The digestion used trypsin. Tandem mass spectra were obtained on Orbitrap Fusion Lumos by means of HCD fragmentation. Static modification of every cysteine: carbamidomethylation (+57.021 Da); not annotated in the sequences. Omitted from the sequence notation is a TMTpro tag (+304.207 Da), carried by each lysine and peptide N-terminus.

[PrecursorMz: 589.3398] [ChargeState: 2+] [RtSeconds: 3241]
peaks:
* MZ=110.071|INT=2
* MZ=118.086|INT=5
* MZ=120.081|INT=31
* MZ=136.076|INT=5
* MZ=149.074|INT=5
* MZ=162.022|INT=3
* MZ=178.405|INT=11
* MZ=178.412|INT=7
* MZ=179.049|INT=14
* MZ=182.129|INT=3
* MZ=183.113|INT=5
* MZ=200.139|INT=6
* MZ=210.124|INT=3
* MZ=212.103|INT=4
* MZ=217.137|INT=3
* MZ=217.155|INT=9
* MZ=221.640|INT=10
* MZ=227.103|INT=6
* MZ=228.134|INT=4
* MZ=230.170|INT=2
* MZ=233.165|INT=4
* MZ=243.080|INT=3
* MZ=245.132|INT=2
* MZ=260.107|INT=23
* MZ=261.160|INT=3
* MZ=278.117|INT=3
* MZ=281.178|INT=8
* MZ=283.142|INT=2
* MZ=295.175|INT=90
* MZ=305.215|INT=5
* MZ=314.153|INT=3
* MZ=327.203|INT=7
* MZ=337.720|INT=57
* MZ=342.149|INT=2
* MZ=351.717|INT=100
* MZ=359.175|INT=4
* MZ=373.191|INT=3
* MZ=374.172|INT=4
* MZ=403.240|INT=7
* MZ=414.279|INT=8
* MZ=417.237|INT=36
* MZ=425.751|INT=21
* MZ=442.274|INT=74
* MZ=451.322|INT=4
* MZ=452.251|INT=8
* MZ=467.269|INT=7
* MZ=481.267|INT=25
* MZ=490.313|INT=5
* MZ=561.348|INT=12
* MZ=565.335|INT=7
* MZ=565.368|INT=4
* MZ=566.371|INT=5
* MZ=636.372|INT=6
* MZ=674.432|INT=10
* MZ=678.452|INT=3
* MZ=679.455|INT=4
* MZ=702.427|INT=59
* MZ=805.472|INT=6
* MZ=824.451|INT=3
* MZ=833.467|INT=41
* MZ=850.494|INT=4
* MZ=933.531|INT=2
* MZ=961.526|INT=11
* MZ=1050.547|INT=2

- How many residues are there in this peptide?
  7 residues.

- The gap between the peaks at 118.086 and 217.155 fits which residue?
  Spacing 99.069 -> valine (V), residue mass 99.068.

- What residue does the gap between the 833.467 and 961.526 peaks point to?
  The peaks are 128.059 apart, matching glutamine (Q) with residue mass 128.059.

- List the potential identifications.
  HFIMQVV
Match probability: 90%
Competing matches: none close

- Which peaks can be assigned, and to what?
  * 442.274 = b1
* 702.427 = b3
* 833.467 = b4
* 417.237 = b4++
* 120.081 = imm(F)
* 481.267 = b5++
* 561.348 = a2
* 961.526 = b5
* 674.432 = a3
* 217.155 = y2
* 414.279 = a1
* 327.203 = y3-H2O
* 805.472 = a4
* 305.215 = whole tag
* 118.086 = y1
* 359.175 = MQV internal
* 373.191 = IMQ internal
* 933.531 = a5
* 110.071 = imm(H)

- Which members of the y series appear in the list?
  y1 and y2.

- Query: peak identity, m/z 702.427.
  Identity of m/z 702.427: b3 - the first 3 residues (HFI), charge 1+.